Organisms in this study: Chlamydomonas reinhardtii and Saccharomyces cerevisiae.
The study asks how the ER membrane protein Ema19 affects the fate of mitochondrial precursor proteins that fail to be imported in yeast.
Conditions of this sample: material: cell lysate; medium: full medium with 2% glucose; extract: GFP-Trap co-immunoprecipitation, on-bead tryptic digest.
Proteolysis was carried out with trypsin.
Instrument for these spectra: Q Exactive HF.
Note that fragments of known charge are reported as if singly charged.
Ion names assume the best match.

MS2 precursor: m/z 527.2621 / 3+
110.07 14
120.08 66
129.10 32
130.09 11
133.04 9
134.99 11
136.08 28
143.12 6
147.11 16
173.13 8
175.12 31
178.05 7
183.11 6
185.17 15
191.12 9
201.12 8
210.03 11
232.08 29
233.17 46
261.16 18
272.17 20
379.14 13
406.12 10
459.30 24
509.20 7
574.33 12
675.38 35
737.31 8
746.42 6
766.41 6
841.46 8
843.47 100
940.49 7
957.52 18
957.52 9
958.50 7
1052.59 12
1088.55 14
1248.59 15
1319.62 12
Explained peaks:
y8: 843.47
F immonium: 120.08
a2: 233.17
y6: 675.38
y1: 175.12
internal AC(+57.02): 232.08
y4: 459.30
y9: 957.52
b2: 261.16
y11: 1248.59
y10: 1088.55
internal FAC(+57.02): 379.14
y12: 1319.62
y5: 574.33
internal C(+57.02)MN: 406.12
C(cam) immonium: 133.04
b6: 737.31
y9-NH3: 940.49
y7: 746.42
Shortlist:
1) IFAC(+57.02)MNPATDVGKR (prob. 99%)
Formula: C67H110N20O20S2
Organism: Saccharomyces cerevisiae
Measured neutral mass: 1578.764 Da
Residues whose order the peaks leave open: I1-F2, V11-K13